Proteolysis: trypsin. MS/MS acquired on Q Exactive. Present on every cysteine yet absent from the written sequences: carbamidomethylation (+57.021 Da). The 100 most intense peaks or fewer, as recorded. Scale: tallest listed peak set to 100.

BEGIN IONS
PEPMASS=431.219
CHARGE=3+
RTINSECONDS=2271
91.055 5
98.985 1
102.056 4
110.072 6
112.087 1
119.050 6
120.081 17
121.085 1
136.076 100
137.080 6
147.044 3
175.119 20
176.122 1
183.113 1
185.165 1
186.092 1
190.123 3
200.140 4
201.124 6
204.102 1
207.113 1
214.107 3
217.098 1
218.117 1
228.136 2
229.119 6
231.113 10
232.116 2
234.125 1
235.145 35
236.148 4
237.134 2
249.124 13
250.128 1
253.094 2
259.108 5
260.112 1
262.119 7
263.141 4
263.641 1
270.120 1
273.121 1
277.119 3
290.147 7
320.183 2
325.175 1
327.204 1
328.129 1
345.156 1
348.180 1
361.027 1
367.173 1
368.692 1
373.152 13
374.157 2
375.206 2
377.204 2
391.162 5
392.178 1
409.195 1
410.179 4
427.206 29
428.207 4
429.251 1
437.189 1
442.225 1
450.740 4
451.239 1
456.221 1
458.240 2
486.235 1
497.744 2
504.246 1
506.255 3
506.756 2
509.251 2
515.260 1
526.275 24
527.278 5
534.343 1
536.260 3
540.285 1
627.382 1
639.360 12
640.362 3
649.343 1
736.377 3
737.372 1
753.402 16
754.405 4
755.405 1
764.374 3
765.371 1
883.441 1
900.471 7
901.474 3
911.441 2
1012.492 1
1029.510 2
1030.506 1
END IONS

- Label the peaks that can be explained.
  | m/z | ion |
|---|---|
| 175.119 | y1 +R |
| 290.147 | y2 +D |
| 427.206 | y3 +H |
| 214.107 | y3++ |
| 526.275 | y4 +V |
| 639.360 | y5 +L |
| 320.183 | y5++ |
| 753.402 | y6 +N |
| 377.204 | y6++ |
| 900.471 | y7 +F |
| 450.740 | y7++ |
| 1029.510 | y8 +E |
| 515.260 | y8++ |
| 263.141 | b2 +YV |
| 392.178 | b3 +E |
| 273.121 | y2-NH3 |
| 409.195 | y3-H2O |
| 410.179 | y3-NH3 |
| 509.251 | y4-NH3 |
| 736.377 | y6-NH3 |
| 368.692 | y6-NH3++ |
| 883.441 | y7-NH3 |
| 442.225 | y7-NH3++ |
| 1012.492 | y8-NH3 |
| 506.255 | y8-H2O++ |
| 235.145 | a2 |
| 200.140 | internal-NL-CO |
| 201.124 | internal-VE-CO |
| 228.136 | internal-NL |
| 229.119 | internal-VE |
| 234.125 | internal-FN-CO |
| 237.134 | internal-VH |
| 249.124 | internal-EF-CO |
| 253.094 | internal-HD |
| 259.108 | internal-EF-H2O |
| 262.119 | internal-FN |
| 277.119 | internal-EF |
| 327.204 | internal-NLV |
| 373.152 | internal-EFN-H2O |
| 375.206 | internal-FNL |
| 391.162 | internal-EFN |
| 504.246 | internal-EFNL |
| 102.056 | Imm-E |
| 110.072 | Imm-H |
| 112.087 | Imm-R-NH3 |
| 120.081 | Imm-F |
| 136.076 | Imm-Y |
| 121.085 | Imm-F 13C |
| 137.080 | Imm-Y 13C |
| 176.122 | y1 13C |
| 236.148 | a2 13C |
| 250.128 | internal-EF-CO 13C |
| 260.112 | internal-EF-H2O 13C |
| 374.157 | internal-EFN-H2O 13C |
| 428.207 | y3 13C |
| 451.239 | y7++ 13C |
| 506.756 | y8-H2O++ 13C |
| 527.278 | y4 13C |
| 640.362 | y5 13C |
| 754.405 | y6 13C |
| 755.405 | y6 13C2 |
| 901.474 | y7 13C |
| 1030.506 | y8 13C |

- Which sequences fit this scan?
  YVEFNLVHDR [0.99]

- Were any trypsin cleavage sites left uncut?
  None were missed.

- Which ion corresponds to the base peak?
  The annotation at m/z 136.076 is Imm-Y, which stands for the immonium ion of tyrosine.